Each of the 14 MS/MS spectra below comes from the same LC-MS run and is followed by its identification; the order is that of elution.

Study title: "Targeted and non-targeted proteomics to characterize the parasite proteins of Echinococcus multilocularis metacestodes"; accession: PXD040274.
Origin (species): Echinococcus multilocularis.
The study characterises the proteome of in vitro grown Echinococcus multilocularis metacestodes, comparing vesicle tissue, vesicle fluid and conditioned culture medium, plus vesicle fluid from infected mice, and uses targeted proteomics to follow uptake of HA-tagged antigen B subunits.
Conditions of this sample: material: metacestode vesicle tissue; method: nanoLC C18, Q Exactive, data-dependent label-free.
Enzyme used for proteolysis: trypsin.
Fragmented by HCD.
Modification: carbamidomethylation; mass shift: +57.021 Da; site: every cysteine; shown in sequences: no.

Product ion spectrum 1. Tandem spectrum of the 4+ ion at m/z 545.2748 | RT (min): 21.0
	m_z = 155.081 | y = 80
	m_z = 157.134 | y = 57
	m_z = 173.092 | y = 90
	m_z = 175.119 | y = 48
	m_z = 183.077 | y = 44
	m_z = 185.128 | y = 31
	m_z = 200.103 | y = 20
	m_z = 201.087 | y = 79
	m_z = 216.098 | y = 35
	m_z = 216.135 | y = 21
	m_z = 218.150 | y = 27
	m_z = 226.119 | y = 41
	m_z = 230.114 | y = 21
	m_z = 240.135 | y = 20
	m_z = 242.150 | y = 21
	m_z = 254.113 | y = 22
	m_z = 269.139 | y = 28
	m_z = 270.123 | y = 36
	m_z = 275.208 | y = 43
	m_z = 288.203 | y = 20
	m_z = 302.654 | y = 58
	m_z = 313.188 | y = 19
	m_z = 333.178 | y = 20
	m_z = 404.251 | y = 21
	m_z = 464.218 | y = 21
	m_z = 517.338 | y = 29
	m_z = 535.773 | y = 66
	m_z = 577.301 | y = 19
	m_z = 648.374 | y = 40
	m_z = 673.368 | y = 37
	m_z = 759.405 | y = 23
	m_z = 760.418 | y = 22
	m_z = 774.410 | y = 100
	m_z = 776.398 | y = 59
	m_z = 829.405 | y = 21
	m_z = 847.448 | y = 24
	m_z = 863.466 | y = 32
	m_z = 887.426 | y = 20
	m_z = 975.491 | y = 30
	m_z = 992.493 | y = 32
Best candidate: EAAEADKTQLQESQMLEKK isolated at M+1
Reliability: highly likely, 90%
Alternatives: none found
Formula: C90H153N25O35S
Intensity explained: 32%
Peak identities: y(2) (275.208); y(3) (404.251); y(4) (517.338); y(5) (648.374); y(7) (863.466); b(2) (201.087); b(16) 2+ (887.426); y(6)-NH3 (759.405); y(8)-NH3 (975.491); b(2)-H2O (183.077); b(3)-H2O (254.113); a(2) (173.092)

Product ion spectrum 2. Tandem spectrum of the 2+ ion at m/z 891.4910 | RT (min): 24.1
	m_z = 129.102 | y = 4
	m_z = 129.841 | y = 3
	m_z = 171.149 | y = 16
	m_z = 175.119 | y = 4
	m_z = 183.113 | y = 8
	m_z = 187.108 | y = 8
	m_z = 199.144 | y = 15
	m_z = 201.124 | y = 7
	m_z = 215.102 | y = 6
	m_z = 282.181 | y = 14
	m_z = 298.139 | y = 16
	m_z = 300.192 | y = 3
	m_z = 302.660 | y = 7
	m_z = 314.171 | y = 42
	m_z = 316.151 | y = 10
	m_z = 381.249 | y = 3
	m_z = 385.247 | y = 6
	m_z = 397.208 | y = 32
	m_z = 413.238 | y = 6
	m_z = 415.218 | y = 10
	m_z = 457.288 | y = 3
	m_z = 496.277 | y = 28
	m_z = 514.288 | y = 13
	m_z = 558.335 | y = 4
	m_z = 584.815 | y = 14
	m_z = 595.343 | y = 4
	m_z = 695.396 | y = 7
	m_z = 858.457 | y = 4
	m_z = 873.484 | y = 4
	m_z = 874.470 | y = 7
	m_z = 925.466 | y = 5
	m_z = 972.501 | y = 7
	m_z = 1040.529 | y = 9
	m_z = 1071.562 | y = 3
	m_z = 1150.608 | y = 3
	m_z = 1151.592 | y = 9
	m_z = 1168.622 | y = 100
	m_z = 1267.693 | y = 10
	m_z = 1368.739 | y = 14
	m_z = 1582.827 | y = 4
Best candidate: VVDVTVPVNYHTGRPK isolated at M+1
Reliability: almost certain, 99%
Alternatives: none found
Formula: C80H129N23O23
Intensity explained: 84%
Peak identities: y(4) (457.288); y(5) (558.335); y(6) (695.396); y(7) (858.457); y(8) (972.501); y(9) (1071.562); y(10) (1168.622); y(10) 2+ (584.815); y(11) (1267.693); y(12) (1368.739); y(14) (1582.827); b(2) (199.144); b(3) (314.171); b(4) (413.238); b(5) (514.288); y(1)-H2O (129.102); y(10)-H2O (1150.608); y(10)-NH3 (1151.592); b(5)-H2O (496.277); b(6)-H2O (595.343); a(2) (171.149); a(4) (385.247); int(VT-H2O) (183.113); int(VD-CO) (187.108); int(VT) (201.124); int(VD) (215.102); int(VTV-H2O) (282.181); int(DVT-H2O) (298.139); int(VTV) (300.192); int(DVT) (316.151); int(VDVT) (415.218)

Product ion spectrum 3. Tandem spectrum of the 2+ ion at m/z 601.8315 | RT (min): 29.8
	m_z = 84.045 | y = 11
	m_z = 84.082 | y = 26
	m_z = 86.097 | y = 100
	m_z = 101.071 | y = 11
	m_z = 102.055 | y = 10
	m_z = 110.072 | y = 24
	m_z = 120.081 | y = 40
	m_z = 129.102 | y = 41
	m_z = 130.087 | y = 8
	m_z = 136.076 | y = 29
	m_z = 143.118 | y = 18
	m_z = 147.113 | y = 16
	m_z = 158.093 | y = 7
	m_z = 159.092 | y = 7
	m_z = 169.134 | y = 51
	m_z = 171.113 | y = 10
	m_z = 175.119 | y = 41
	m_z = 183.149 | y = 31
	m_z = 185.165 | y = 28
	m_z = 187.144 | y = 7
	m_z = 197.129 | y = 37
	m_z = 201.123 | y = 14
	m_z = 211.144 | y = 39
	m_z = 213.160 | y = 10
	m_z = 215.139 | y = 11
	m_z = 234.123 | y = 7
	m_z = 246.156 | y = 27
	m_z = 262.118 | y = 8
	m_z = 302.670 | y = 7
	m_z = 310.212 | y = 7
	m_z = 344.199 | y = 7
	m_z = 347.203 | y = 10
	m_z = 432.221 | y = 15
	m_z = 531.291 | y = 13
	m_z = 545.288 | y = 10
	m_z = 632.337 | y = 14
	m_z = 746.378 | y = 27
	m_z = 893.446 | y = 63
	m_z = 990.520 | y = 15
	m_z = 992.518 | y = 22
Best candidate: LPVFNTVGEAR
Reliability: almost certain, 99%
Alternatives: none found
Formula: C54H87N15O16
Intensity explained: 68%
Peak identities: y(1) (175.119); y(2) (246.156); y(4) (432.221); y(5) (531.291); y(6) (632.337); y(7) (746.378); y(8) (893.446); y(9) (992.518); y(10) 2+ (545.288); b(2) (211.144); b(3) (310.212); y(1)-NH3 (158.093); a(2) (183.149); int(PV-CO) (169.134); int(PV) (197.129); int(TV) (201.123); int(FN-CO) (234.123); int(FN) (262.118); int(PVF) (344.199); E-H2O immonium (84.045); L/I immonium (86.097); E immonium (102.055); F immonium (120.081)

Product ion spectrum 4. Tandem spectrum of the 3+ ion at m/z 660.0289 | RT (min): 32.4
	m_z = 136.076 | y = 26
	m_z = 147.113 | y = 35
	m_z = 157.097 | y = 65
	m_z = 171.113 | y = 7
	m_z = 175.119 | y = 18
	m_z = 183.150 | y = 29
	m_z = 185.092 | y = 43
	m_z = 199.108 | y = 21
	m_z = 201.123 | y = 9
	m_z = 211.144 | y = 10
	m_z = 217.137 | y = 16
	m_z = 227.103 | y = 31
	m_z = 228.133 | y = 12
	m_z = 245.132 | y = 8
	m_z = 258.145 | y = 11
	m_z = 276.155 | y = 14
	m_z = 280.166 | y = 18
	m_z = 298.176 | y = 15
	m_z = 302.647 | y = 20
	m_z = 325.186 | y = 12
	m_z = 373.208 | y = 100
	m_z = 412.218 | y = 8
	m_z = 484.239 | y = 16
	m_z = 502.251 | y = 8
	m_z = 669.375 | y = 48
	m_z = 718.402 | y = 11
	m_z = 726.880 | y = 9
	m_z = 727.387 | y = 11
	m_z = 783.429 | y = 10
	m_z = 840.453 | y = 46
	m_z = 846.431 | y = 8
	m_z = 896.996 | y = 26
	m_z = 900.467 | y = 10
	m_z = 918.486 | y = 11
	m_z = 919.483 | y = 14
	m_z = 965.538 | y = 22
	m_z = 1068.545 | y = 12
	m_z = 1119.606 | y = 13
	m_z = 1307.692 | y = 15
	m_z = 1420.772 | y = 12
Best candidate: SPLNLDLRPAPSTIEPEK isolated at M+1
Reliability: almost certain, 99%
Alternatives: none found
Formula: C87H145N23O29
Intensity explained: 71%
Peak identities: y(1) (147.113); y(2) (276.155); y(3) (373.208); y(4) (502.251); y(8) (900.467); y(12) 2+ (669.375); y(14) 2+ (783.429); y(15) 2+ (840.453); y(16) 2+ (896.996); b(2) (185.092); b(3) (298.176); b(4) (412.218); y(2)-H2O (258.145); y(4)-H2O (484.239); b(3)-H2O (280.166); a(2) (157.097); int(PL-CO) (183.150); int(EP-CO) (199.108); int(PL) (211.144); int(EP) (227.103); int(LN) (228.133); int(PLN) (325.186)

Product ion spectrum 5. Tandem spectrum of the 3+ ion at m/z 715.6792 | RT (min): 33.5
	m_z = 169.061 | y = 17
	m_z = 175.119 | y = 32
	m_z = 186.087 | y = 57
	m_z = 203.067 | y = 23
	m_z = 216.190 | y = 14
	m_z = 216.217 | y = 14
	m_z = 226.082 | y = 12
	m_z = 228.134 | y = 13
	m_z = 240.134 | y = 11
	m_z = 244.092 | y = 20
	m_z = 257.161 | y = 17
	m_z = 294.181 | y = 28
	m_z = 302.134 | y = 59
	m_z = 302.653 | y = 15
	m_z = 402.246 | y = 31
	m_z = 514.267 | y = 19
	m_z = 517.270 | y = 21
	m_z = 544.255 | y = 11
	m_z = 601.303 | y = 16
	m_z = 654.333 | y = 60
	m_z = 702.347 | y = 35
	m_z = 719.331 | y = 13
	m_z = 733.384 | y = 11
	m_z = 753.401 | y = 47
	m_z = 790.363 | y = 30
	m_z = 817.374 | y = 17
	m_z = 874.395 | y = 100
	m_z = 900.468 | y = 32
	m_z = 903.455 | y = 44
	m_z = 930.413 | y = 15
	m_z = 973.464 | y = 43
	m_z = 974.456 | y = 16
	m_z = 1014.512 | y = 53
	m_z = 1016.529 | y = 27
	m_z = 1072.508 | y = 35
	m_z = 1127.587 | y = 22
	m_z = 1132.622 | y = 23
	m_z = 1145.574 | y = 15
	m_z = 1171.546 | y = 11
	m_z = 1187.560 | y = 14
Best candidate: AANENSLEKDVVGDTSGYFK isolated at M+1
Reliability: highly likely, 85%
Alternatives: none found
Formula: C92H142N24O35
Intensity explained: 28%
Peak identities: y(2) (294.181); y(4) (514.267); y(5) (601.303); y(6) (702.347); y(7) (817.374); y(8) (874.395); y(9) (973.464); y(11) (1187.560); parent 2+ (1072.508)

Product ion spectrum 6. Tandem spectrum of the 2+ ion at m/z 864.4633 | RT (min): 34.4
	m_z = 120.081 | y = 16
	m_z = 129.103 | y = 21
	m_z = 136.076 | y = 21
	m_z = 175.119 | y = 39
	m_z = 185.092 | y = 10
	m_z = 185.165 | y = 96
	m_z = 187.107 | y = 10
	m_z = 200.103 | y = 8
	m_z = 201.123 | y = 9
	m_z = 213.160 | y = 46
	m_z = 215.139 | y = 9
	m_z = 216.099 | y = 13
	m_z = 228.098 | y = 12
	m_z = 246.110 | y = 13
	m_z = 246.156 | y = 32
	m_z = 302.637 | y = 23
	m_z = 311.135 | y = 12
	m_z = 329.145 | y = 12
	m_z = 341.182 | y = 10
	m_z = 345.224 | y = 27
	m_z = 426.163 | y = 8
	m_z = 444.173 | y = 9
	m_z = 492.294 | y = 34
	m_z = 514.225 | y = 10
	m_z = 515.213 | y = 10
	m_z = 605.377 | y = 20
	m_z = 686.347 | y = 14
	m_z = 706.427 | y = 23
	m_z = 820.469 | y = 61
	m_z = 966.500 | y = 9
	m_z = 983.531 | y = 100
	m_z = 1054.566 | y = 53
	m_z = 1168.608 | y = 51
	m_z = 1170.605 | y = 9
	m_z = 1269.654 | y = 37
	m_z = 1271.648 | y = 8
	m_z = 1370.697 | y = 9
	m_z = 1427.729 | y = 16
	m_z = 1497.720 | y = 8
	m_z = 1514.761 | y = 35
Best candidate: LVSGTTNAYNTLFVAR isolated at M+1
Reliability: almost certain, 99%
Alternatives: none found
Formula: C77H123N21O24
Intensity explained: 82%
Peak identities: y(1) (175.119); y(2) (246.156); y(3) (345.224); y(4) (492.294); y(5) (605.377); y(6) (706.427); y(7) (820.469); y(8) (983.531); y(9) (1054.566); y(10) (1168.608); y(11) (1269.654); y(12) (1370.697); y(13) (1427.729); y(14) (1514.761); b(2) (213.160); y(8)-NH3 (966.500); y(14)-NH3 (1497.720); a(2) (185.165); int(VS) (187.107); int(TL) (215.139); int(TN) (216.099); int(SGT-H2O) (228.098); int(SGT) (246.110); F immonium (120.081); Y immonium (136.076)

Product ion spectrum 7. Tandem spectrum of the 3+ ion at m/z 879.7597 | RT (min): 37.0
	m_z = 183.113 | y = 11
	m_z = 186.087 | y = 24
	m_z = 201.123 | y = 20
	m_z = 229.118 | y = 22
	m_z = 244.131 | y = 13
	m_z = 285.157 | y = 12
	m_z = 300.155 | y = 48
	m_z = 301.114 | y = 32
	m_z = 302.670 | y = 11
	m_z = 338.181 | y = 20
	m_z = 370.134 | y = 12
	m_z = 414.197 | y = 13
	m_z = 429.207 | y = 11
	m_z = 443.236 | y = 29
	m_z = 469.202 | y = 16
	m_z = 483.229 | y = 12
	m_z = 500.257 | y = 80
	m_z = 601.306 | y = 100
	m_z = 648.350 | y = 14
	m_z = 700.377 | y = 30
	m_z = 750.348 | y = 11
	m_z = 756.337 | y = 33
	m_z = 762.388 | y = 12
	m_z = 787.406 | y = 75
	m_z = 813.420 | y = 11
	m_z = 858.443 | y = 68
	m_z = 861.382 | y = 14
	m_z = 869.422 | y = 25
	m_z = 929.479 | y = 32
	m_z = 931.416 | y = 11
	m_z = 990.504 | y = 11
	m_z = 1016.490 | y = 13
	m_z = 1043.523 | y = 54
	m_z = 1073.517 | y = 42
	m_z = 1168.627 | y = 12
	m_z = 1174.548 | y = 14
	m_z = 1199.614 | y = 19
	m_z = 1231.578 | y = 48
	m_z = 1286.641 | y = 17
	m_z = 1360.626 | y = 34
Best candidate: NGESVEFSVVETASGVNAASVTGPNGR isolated at M+2
Reliability: highly likely, 90%
Alternatives: none found
Formula: C109H175N33O43
Intensity explained: 63%
Peak identities: y(4) (443.236); y(5) (500.257); y(6) (601.306); y(7) (700.377); y(8) (787.406); y(9) (858.443); y(10) (929.479); y(11) (1043.523); y(13) (1199.614); y(14) (1286.641); b(3) (301.114); y(5)-NH3 (483.229); b(4)-H2O (370.134); b(5)-H2O (469.202); b(9)-H2O (931.416); int(VT-H2O) (183.113); int(NA) (186.087); int(VT) (201.123); int(VE) (229.118); int(SGV) (244.131); int(VNA) (285.157)

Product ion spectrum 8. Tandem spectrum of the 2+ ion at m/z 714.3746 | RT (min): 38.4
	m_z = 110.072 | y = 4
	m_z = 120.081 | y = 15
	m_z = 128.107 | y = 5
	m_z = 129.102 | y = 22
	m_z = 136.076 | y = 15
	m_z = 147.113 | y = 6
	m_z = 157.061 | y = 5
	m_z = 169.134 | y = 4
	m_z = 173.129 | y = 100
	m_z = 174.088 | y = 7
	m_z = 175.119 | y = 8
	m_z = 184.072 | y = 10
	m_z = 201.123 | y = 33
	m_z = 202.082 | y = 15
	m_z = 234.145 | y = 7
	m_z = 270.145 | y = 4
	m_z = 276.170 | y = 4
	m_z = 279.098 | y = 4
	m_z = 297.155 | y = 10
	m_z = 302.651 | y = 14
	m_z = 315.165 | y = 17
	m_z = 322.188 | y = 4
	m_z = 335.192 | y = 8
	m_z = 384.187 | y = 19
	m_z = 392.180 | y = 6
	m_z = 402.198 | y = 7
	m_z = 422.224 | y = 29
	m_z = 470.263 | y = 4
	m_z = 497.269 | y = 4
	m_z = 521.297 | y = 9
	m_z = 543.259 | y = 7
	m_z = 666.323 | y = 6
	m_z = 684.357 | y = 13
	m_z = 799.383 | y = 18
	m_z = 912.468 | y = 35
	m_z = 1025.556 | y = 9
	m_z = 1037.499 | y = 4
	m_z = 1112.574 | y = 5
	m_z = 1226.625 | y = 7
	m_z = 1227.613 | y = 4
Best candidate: SINSILDYVSTSK isolated at M+1
Reliability: almost certain, 99%
Alternatives: none found
Formula: C62H103N15O23
Intensity explained: 82%
Peak identities: y(1) (147.113); y(2) (234.145); y(3) (335.192); y(4) (422.224); y(5) (521.297); y(6) (684.357); y(7) (799.383); y(8) (912.468); y(9) (1025.556); y(10) (1112.574); y(11) (1226.625); b(2) (201.123); b(3) (315.165); b(4) (402.198); y(1)-H2O (129.102); b(3)-H2O (297.155); b(4)-H2O (384.187); b(5)-H2O (497.269); a(2) (173.129); int(NS-CO) (174.088); int(NS-H2O) (184.072); int(NS) (202.082); int(DY) (279.098); int(LDY) (392.180); Y immonium (136.076)

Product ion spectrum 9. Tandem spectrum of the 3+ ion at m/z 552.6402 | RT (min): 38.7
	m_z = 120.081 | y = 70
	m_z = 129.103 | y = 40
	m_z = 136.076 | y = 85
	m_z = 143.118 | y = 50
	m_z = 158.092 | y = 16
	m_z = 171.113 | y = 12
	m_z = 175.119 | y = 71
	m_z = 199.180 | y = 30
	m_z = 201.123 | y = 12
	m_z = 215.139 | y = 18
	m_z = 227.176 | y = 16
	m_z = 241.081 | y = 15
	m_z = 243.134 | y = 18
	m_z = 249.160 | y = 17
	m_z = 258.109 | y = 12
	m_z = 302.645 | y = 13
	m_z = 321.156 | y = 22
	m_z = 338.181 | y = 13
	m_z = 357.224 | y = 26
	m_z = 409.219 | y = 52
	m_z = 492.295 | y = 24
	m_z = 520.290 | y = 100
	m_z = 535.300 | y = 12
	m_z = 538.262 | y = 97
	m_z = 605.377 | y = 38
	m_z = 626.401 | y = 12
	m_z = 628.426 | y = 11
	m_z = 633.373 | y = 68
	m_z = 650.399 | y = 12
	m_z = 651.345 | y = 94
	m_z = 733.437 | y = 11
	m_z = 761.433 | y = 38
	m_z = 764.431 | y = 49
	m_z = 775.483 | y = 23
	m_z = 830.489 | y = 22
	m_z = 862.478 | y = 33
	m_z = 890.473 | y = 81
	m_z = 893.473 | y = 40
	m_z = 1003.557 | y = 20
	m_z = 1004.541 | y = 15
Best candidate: RTVYLQELIEAYR isolated at M+2
Reliability: almost certain, 99%
Alternatives: none found
Formula: C75H120N20O22
Intensity explained: 77%
Peak identities: y(1) (175.119); y(2) (338.181); y(3) (409.219); y(4) (538.262); y(5) (651.345); y(6) (764.431); y(7) (893.473); b(3) (357.224); b(4) (520.290); b(5) (633.373); b(6) (761.433); b(7) (890.473); b(8) (1003.557); y(1)-NH3 (158.092); y(2)-NH3 (321.156); a(4) (492.295); a(5) (605.377); a(6) (733.437); a(7) (862.478); int(LI-CO) (199.180); int(TV) (201.123); int(EL-CO) (215.139); int(LI) (227.176); int(EL) (243.134); int(QE) (258.109); Y immonium (136.076)

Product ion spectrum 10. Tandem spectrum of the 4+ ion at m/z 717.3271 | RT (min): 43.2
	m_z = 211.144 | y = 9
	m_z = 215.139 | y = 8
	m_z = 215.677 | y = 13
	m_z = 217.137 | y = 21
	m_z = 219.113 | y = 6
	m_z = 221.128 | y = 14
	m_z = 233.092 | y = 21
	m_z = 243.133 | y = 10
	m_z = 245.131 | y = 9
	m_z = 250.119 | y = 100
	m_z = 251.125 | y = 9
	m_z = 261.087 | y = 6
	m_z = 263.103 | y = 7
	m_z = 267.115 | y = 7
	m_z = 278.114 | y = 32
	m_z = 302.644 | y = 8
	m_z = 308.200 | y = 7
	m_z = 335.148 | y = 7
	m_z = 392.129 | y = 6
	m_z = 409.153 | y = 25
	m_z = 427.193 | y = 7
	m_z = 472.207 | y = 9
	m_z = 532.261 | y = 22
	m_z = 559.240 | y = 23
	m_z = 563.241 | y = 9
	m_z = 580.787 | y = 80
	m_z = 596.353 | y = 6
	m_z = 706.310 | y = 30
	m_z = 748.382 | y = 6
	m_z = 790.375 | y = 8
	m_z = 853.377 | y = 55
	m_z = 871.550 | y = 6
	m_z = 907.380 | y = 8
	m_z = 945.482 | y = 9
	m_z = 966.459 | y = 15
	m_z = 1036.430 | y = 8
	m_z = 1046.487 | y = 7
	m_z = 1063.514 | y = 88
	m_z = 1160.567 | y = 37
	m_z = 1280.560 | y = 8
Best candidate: NYMLEEASKNDFDFPPIFFSHCR isolated at M+2
Reliability: highly likely, 90%
Alternatives: none found
Formula: C130H182N32O38S2
Intensity explained: 81%
Peak identities: y(2) (335.148); y(3) (472.207); y(4) (559.240); y(5) (706.310); y(6) (853.377); y(6) 2+ (427.193); y(7) (966.459); y(8) (1063.514); y(8) 2+ (532.261); y(9) (1160.567); y(9) 2+ (580.787); b(2) (278.114); b(3) (409.153); y(8)-NH3 (1046.487); b(2)-NH3 (261.087); b(3)-NH3 (392.129); a(2) (250.119); int(PI) (211.144); int(LE-CO) (215.139); int(ML-CO) (217.137); int(LE) (243.133); int(ML) (245.131); int(DF) (263.103); int(PPI) (308.200)

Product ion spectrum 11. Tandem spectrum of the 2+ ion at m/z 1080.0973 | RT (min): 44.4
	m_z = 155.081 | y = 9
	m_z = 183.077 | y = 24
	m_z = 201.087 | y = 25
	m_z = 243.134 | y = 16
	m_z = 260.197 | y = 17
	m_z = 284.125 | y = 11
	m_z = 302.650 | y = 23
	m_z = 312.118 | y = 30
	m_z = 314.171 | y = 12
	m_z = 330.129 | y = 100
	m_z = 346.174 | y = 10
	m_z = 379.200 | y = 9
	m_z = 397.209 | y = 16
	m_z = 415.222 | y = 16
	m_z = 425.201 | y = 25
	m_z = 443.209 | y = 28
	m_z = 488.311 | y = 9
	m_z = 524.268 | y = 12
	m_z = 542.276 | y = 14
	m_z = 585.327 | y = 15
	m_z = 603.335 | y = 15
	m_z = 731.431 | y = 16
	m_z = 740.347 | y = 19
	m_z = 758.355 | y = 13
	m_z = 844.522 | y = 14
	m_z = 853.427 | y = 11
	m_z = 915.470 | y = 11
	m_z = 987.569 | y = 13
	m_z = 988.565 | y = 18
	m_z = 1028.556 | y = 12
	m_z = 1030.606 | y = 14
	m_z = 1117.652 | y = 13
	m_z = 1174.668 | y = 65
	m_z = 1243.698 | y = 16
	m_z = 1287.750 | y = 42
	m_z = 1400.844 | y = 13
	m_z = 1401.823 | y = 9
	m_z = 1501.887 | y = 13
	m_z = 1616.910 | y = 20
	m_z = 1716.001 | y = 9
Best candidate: EAEIVDTLLGSSVLKDEVLK isolated at M+1
Reliability: almost certain, 99%
Alternatives: none found
Formula: C95H164N22O34
Intensity explained: 80%
Peak identities: y(2) (260.197); y(4) (488.311); y(5) (603.335); y(6) (731.431); y(7) (844.522); y(9) (1030.606); y(10) (1117.652); y(11) (1174.668); y(12) (1287.750); y(13) (1400.844); y(14) (1501.887); y(15) (1616.910); y(16) (1716.001); b(2) (201.087); b(3) (330.129); b(4) (443.209); b(5) (542.276); b(7) (758.355); y(5)-H2O (585.327); b(2)-H2O (183.077); b(3)-H2O (312.118); b(4)-H2O (425.201); b(5)-H2O (524.268); b(7)-H2O (740.347); b(8)-H2O (853.427); a(4) (415.222); int(EI) (243.134); int(AEI) (314.171)

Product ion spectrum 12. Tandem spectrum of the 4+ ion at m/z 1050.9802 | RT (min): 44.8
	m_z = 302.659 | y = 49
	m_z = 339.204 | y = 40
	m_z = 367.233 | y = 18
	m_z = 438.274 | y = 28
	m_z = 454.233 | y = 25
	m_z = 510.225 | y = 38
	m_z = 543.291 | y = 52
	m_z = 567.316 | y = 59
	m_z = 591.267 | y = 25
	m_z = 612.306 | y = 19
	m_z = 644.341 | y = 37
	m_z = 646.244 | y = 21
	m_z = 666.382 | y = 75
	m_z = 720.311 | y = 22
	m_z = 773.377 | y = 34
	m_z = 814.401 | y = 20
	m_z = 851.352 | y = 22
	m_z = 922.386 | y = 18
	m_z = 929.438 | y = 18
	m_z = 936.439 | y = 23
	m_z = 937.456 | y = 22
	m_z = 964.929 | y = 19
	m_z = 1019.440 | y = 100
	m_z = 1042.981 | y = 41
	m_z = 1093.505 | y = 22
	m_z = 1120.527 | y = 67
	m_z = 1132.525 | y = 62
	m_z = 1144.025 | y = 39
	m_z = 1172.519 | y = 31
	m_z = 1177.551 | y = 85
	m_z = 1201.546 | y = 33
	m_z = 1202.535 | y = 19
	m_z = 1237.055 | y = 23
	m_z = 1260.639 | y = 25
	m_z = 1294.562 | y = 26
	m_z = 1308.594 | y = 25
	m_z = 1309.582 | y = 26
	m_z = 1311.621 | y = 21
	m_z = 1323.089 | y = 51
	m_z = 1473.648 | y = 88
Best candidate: IDPQLVENCLEMLGDADTTGVSRPDPEDLPAMEQQCR isolated at M+1
Reliability: highly likely, 95%
Alternatives: none found
Formula: C172H279N49O65S4
Intensity explained: 60%
Peak identities: y(4) (591.267); y(5) (720.311); y(6) (851.352); y(7) (922.386); y(8) (1019.440); y(8) 2+ (510.225); y(9) (1132.525); y(12) (1473.648); y(16) 2+ (964.929); y(18) 2+ (1042.981); y(19) 2+ (1093.505); y(20) 2+ (1144.025); y(21) 2+ (1201.546); y(22) 2+ (1237.055); y(23) 2+ (1294.562); y(24) 2+ (1323.089); b(4) (454.233); b(5) (567.316); b(6) (666.382); b(11) (1311.621); int(PQL) (339.204); int(PQLV) (438.274)

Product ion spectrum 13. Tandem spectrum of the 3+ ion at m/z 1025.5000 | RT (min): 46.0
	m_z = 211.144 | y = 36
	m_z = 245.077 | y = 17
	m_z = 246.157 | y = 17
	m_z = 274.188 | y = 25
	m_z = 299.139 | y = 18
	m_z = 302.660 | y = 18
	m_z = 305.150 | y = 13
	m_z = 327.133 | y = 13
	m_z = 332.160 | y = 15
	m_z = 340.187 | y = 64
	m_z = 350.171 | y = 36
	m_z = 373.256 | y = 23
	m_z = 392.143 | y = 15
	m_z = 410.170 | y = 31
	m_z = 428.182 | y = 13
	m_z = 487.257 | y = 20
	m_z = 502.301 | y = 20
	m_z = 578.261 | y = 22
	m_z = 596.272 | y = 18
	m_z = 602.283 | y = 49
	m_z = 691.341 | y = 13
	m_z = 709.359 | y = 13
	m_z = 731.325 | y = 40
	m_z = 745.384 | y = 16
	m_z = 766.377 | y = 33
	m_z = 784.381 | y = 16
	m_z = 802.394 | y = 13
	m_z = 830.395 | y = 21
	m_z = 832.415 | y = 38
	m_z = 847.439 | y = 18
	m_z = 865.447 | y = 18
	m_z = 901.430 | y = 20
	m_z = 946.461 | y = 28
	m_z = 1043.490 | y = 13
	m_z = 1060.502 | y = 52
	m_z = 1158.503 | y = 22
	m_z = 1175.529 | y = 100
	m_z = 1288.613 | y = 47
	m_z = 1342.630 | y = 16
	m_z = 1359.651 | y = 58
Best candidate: SVYYTLGVPIEFDEVAIDNNSNEEVVR isolated at M+3
Reliability: highly likely, 90%
Alternatives: none found
Formula: C136H207N33O48
Intensity explained: 84%
Peak identities: y(2) (274.188); y(3) (373.256); y(4) (502.301); y(6) (745.384); y(7) (832.415); y(8) (946.461); y(9) (1060.502); y(10) (1175.529); y(11) (1288.613); y(12) (1359.651); b(3) (350.171); b(7) (784.381); y(10)-NH3 (1158.503); y(12)-NH3 (1342.630); b(3)-H2O (332.160); b(5)-H2O (596.272); b(6)-H2O (709.359); b(7)-H2O (766.377); b(8)-H2O (865.447); int(PI) (211.144); int(DE) (245.077); int(YY-CO) (299.139); int(YY) (327.133); int(PIE) (340.187); int(EFD) (392.143); int(YYT-H2O) (410.170); int(YYT) (428.182); int(PIEF) (487.257); int(PIEFD) (602.283); int(PIEFDE) (731.325)

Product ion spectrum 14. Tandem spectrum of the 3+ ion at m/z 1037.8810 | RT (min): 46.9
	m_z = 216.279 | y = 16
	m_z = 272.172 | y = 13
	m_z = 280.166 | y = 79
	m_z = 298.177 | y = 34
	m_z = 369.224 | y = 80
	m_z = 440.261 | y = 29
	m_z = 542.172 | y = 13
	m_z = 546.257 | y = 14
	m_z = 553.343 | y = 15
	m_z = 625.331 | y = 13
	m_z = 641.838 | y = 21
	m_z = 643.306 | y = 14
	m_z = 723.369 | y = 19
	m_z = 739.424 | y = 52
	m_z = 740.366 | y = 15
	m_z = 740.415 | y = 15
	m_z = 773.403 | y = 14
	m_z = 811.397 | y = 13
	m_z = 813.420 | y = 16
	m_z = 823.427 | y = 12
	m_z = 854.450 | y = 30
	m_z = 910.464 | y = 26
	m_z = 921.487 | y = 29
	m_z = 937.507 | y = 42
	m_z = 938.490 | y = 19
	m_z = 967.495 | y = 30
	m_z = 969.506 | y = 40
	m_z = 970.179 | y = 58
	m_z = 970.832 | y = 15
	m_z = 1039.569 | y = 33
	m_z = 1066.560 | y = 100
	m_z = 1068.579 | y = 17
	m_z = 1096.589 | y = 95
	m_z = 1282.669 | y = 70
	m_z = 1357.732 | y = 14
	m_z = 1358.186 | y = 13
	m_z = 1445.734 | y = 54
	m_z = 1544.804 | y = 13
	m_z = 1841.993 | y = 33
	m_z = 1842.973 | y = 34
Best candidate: TTPPPYGLDAVGVPVTVYWGGKDWLAPPR isolated at M+2
Reliability: highly likely, 90%
Alternatives: none found
Formula: C148H217N35O39
Intensity explained: 57%
Peak identities: y(2) (272.172); y(3) (369.224); y(4) (440.261); y(5) (553.343); y(6) (739.424); y(7) (854.450); y(9) (1039.569); y(10) (1096.589); y(11) (1282.669); y(11) 2+ (641.838); y(12) (1445.734); y(12) 2+ (723.369); y(13) (1544.804); y(14) 2+ (823.427); y(16) 2+ (921.487); int(PVT-H2O) (280.166); int(PVT) (298.177); int(PYGLD) (546.257); int(PPPYGL) (625.331); int(PPYGLD) (643.306)